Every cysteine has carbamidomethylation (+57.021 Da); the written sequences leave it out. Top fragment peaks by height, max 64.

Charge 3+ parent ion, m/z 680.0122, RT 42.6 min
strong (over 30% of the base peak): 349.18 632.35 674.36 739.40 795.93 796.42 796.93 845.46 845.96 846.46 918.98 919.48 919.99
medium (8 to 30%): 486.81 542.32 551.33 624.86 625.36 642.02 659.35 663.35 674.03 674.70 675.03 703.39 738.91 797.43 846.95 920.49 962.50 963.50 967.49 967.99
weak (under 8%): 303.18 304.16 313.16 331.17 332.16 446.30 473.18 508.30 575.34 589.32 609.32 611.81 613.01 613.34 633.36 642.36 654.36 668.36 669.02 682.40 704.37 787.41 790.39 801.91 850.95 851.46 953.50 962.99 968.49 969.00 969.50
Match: NSFVNDIFERIAGEASRL
Conf.: 0.99
Matched intensity: 44%; Bond coverage: 13 of 17; Neutral mass: 2037.015 Da; Residues whose order the peaks leave open: D6-I7, A15-L18
Peak assignments: 446.30 = y4; 575.34 = y5 +E; 632.35 = y6 +G; 703.39 = y7 +A; 486.81 = y9++ +RI; 551.33 = y10++ +E; 624.86 = y11++ +F; 738.91 = y13++ +DI; 795.93 = y14++ +N; 845.46 = y15++ +V; 918.98 = y16++ +F; 962.50 = y17++ +S; 642.02 = y17+++; 349.18 = b3 +NSF; 790.39 = b7; 611.81 = b10++ +FER; 668.36 = b11++ +I; 542.32 = y10-H2O++; 331.17 = b3-H2O; 659.35 = b6-H2O or b11-H2O++; 674.36 = parent-H2O+++; 633.36 = y6 M+1; 704.37 = y7 M+1

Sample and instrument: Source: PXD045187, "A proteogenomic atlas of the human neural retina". The sample was obtained from Homo sapiens. Sample conditions: material: neural retina; clinical group: healthy (no visual impairment). Proteolytic enzyme: chymotrypsin. Which instrument? timsTOF Pro 2. Expect fragment mass errors of up to 0.5 m/z.